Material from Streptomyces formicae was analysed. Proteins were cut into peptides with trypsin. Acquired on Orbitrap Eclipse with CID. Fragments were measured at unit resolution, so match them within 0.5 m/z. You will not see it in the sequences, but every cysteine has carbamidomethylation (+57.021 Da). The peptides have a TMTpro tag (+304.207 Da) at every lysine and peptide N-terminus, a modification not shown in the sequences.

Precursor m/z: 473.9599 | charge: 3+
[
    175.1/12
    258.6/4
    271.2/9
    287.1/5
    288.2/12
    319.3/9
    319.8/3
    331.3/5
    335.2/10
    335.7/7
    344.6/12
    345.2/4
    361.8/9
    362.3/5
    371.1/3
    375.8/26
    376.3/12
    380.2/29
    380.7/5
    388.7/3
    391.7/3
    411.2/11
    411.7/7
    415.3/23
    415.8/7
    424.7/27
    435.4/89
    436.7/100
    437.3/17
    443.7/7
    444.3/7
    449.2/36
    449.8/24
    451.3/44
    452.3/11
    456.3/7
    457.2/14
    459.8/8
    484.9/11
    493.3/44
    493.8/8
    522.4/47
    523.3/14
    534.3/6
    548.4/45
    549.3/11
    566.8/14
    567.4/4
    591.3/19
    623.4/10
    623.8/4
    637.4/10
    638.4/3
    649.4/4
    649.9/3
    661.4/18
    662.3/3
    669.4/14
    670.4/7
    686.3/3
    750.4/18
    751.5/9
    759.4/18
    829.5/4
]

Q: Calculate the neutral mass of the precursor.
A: By the relation M = (m/z − 1.00728) × 3, M is 1418.858 Da.

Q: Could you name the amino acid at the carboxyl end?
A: Arginine (R)

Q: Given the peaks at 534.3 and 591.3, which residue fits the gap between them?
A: They sit 57.0 apart, and that matches glycine (G) (residue mass 57.0).

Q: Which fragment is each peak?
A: [(175.1, "y1 +R"), (288.2, "y2 +L"), (548.4, "y4 +LF"), (661.4, "y5 +L"), (331.3, "y5(2+)"), (829.5, "y7 +PA"), (443.7, "y8(2+) +G"), (362.3, "b1 +G"), (534.3, "b3 +AT"), (591.3, "b4 +G"), (344.6, "b5(2+) +P"), (759.4, "b6 +A"), (380.2, "b6(2+)"), (436.7, "b7(2+) +L"), (493.3, "b8(2+) +L"), (566.8, "b9(2+) +F"), (623.4, "b10(2+) +L"), (271.2, "y2-NH3"), (335.7, "b5-H2O(2+)"), (371.1, "b6-H2O(2+)"), (415.3, "y7(2+) or b2-H2O"), (549.3, "y4 13C"), (662.3, "y5 13C")]

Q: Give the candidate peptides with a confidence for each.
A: GATGPALLFLR
Conf.: very high

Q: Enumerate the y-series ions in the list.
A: y1, y2, y4, y5, y7 and y8.